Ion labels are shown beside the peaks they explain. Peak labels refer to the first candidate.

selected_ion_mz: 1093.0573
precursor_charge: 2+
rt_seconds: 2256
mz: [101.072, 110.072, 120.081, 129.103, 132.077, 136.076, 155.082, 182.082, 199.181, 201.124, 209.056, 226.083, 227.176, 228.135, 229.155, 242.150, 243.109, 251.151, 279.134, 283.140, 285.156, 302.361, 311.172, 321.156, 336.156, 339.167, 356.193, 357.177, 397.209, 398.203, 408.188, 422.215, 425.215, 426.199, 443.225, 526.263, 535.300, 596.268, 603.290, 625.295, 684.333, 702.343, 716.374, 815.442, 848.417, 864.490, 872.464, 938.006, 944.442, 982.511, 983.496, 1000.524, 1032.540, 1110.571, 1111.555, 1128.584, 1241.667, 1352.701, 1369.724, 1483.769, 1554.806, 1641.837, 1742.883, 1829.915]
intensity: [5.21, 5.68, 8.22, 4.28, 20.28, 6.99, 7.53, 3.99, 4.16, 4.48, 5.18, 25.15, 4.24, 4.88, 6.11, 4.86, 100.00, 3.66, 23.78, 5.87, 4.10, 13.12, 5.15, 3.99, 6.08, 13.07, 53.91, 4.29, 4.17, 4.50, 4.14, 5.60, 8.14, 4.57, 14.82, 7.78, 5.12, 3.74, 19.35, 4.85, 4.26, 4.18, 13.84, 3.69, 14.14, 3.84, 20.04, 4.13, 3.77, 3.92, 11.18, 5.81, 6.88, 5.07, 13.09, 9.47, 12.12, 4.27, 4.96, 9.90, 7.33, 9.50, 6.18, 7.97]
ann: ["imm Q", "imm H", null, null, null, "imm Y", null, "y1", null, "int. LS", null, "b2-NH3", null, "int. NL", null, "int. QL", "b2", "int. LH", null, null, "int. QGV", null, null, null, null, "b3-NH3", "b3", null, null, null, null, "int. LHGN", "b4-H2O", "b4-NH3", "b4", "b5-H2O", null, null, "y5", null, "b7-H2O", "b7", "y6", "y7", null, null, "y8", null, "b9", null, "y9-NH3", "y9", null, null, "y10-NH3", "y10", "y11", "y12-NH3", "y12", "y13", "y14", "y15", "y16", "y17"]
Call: NQLSTSANQLQQGVLHGNLY, probability 99%
Formula: C93H149N29O32; Theoretical neutral mass: 2184.0923 Da; Precursor mass error: +3.5 ppm; Share of listed intensity explained: 71%; Cleavages seen: 15 of 19; Source protein: D-alanyl-D-alanine carboxypeptidase (dacB, A0A128MI71); Protein's organism: Legionella pneumophila; Precursor neutral mass: 2184.100 Da; Cleavage: one end was not made by the enzyme

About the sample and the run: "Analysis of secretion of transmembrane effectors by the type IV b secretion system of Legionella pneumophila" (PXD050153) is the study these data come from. Taxon: Legionella pneumophila. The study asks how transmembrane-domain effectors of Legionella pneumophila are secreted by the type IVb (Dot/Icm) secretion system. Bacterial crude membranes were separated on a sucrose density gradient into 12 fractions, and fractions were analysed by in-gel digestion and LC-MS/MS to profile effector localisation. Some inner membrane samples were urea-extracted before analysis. The peptides come from proteins digested with trypsin. Mass spectrometer Q Exactive, fragmentation HCD.